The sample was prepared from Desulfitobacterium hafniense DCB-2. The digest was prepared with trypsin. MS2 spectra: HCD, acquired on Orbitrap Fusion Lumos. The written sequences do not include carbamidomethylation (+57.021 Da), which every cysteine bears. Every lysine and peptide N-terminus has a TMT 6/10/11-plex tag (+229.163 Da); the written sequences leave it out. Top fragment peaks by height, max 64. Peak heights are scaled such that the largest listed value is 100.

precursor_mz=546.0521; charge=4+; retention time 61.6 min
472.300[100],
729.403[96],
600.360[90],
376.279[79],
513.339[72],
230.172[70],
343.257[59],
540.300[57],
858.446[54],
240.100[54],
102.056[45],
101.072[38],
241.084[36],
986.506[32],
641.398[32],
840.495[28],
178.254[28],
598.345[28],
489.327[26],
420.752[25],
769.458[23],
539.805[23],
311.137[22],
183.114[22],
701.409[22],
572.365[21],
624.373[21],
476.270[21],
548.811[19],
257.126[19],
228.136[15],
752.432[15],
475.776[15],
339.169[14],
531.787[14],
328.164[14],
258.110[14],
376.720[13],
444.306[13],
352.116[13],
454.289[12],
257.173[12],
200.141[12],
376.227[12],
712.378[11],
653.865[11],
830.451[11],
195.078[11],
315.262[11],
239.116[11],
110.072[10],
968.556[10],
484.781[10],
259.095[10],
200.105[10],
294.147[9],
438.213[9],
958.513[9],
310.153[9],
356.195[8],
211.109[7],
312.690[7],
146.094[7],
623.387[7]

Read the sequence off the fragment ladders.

Precursor m/z 546.0521 at 4+ works out to 2180.179 Da neutral mass.

y series, read from the C-terminus, starting from water plus a proton (19.018):
y1 376.279: +357.261 = K(+229.16)
y2 513.339: +137.060 = H
y3 641.398: +128.059 = Q
y4 769.458: +128.060 = Q
y5 840.495: +71.037 = A
y6 968.556: +128.061 = Q
Mass difference, last y ion to MH+: 1212.63 = a gap (residues unknown)

b ladder, read from the N-terminal end, beginning with a proton (1.007):
b1 343.257: +342.250 = L/I with the terminal +229.16
b2 472.300: +129.043 = E
b3 600.360: +128.060 = Q
b4 729.403: +129.043 = E
b5 858.446: +129.043 = E
b6 986.506: +128.060 = Q

Given the precursor mass, the b ion at 986.506 and the y ion at 968.556 break bonds that are 227.13 apart: a gap that could be A + R, or L/I + N, or Q + V

What the steps support is LEQEEQ<gap 227.13>QAQQHK; they leave the rest open. Read L as L or I.

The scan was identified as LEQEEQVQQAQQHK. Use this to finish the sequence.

227.13 Da is VQ, whose residues add up to 227.127.
Peptide mass: 2180.159 Da (calculated).

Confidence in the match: 0.99
Peak identities: immonium Q at 101.072, immonium E at 102.056, immonium H at 110.072, QA internal at 200.105, QV-CO internal at 200.141, QV internal at 228.136, tag ion at 230.172, EQ-H2O internal at 240.100, EE-H2O internal at 241.084, QQ internal at 257.126, y2++ at 257.173, EQ internal at 258.110, EE internal at 259.095, y3-NH3++ at 312.690, a1 at 315.262, QQA internal at 328.164, b1 at 343.257, QVQ internal at 356.195, y1 at 376.279, y4-NH3++ at 376.720, y5++ at 420.752, a2 at 444.306, b2-H2O at 454.289, b2 at 472.300, y6-NH3++ at 476.270, y6++ at 484.781, y2 at 513.339, y7-NH3++ at 540.300, y7++ at 548.811, a3 at 572.365, y8++ at 598.345, b3 at 600.360, y3-H2O at 623.387, y3-NH3 at 624.373, y3 at 641.398, y9-NH3++ at 653.865, a4 at 701.409, b4-NH3 at 712.378, b4 at 729.403, y4-NH3 at 752.432, y4 at 769.458, a5 at 830.451, y5 at 840.495, b5 at 858.446, a6 at 958.513, y6 at 968.556, b6 at 986.506